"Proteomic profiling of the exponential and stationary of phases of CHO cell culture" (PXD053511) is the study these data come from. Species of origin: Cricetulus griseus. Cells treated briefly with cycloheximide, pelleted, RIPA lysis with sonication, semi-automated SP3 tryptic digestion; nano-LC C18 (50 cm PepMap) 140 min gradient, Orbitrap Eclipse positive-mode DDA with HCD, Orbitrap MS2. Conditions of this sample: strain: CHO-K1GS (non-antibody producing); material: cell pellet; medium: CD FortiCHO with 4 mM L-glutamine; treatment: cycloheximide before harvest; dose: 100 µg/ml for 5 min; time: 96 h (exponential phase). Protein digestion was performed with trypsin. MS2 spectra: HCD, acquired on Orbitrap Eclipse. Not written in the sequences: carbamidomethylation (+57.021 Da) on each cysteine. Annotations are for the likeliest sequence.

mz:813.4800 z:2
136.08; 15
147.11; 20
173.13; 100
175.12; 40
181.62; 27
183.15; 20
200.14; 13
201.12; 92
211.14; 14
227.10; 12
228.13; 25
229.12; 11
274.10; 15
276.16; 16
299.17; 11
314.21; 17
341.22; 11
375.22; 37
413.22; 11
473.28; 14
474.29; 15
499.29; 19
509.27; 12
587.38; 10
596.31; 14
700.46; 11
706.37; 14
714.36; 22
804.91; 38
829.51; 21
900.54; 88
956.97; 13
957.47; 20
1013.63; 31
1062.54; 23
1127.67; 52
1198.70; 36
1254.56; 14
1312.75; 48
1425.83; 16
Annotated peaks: 147.11 = y1; 276.16 = y2; 375.22 = y3; 474.29 = y4; 587.38 = y5; 700.46 = y6; 829.51 = y7; 900.54 = y8; 1013.63 = y9; 1127.67 = y10; 1198.70 = y11; 1312.75 = y12; 1425.83 = y13; 201.12 = b2; 314.21 = b3; 499.29 = b5; 596.31 = b6-NH3; 173.13 = a2; 200.14 = int(LN-CO); 228.13 = int(LN); 229.12 = int(VE); 299.17 = int(LNA); 341.22 = int(ILN); 413.22 = int(LNAN)
Leading candidate: SILNANIAELLVVEK
Posterior probability: 0.99
Cleavages seen: 13 of 14; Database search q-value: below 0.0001; Measured neutral mass: 1624.945 Da; Residues whose order the peaks leave open: S1-I2